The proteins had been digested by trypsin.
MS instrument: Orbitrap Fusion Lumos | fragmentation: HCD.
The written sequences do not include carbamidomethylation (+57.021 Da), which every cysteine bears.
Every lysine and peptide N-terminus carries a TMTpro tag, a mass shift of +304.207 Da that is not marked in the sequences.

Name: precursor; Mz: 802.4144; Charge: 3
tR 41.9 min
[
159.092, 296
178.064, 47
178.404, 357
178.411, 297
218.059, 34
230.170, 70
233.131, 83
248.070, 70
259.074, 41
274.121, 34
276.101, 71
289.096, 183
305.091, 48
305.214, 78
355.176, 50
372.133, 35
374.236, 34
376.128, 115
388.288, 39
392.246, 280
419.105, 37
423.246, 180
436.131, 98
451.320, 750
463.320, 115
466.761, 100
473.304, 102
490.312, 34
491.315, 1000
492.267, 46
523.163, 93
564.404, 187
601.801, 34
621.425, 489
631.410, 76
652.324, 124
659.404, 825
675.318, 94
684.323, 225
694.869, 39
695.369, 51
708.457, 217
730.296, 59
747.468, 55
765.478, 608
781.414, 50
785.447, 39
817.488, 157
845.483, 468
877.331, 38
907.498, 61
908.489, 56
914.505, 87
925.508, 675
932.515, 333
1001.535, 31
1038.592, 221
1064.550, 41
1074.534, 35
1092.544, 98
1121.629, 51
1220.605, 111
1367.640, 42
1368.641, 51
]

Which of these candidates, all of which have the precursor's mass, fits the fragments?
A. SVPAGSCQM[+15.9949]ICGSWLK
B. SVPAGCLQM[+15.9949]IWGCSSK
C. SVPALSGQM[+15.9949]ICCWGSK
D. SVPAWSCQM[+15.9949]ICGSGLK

Which one? D, SVPAWSCQM[+15.9949]ICGSGLK. Compare the matched b and y ions: 5 for A, 4 for B, 4 for C and 15 for D.

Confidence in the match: secure, 99%
Peak labels: y1+ (451.320), y2+ (564.404), y3+ (621.425), y4+ (708.457), y5+ (765.478), y6+ (925.508), y7+ (1038.592), b1+ (392.246), b2+ (491.315), b4+ (659.404), b5+ (845.483), b6+ (932.515), b7+ (1092.544), b8+ (1220.605), b9+ (1367.640), y5-H2O+ (747.468), y5-H2O++ (374.236), y6-H2O+ (907.498), y6-NH3+ (908.489), y8-CH4SO+ (1121.629), b2-H2O+ (473.304), b6-H2O+ (914.505), b7-H2O+ (1074.534), a2+ (463.320), a4+ (631.410), a5+ (817.488), a7+ (1064.550), internal CG (218.059), internal SC (248.070), internal WS (274.121), internal QM[+15.9949] (276.101), internal CQ (289.096), internal CGS (305.091), internal PAW (355.176), internal SCQ (376.128), internal CQM[+15.9949] (436.131), internal SCQM[+15.9949] (523.163), internal PAWSCQ (730.296), immonium W (159.092), whole tag (305.214), b9+ 13C (1368.641)